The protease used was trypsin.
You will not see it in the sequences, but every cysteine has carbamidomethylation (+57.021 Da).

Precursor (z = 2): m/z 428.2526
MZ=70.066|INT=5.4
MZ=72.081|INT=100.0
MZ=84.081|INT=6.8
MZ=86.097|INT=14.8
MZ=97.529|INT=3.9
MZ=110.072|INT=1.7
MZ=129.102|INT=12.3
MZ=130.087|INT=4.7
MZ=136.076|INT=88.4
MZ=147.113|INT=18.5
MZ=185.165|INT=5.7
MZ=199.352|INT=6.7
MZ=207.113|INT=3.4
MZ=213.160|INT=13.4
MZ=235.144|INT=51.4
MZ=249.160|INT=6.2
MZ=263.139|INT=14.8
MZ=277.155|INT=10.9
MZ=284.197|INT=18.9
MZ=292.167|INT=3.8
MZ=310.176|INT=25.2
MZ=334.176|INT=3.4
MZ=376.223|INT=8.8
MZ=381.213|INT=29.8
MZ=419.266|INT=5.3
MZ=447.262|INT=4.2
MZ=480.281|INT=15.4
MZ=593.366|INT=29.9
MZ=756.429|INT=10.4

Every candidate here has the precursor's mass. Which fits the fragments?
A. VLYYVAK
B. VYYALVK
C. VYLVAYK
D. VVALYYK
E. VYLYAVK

The answer is C.

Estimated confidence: 99%
Explained peaks: y1 (147.113); y2 (310.176); y3 (381.213); y4 (480.281); y5 (593.366); y6 (756.429); b2 (263.139); b3 (376.223); y1-H2O (129.102); y1-NH3 (130.087); y2-H2O (292.167); a2 (235.144); int(LV-CO) (185.165); int(LV) (213.160); int(YL-CO) (249.160); int(YL) (277.155); int(LVA) (284.197); int(VAY) (334.176); int(YLVA) (447.262); imm(V) (72.081); imm(K-NH3) (84.081); imm(L/I) (86.097); imm(Y) (136.076)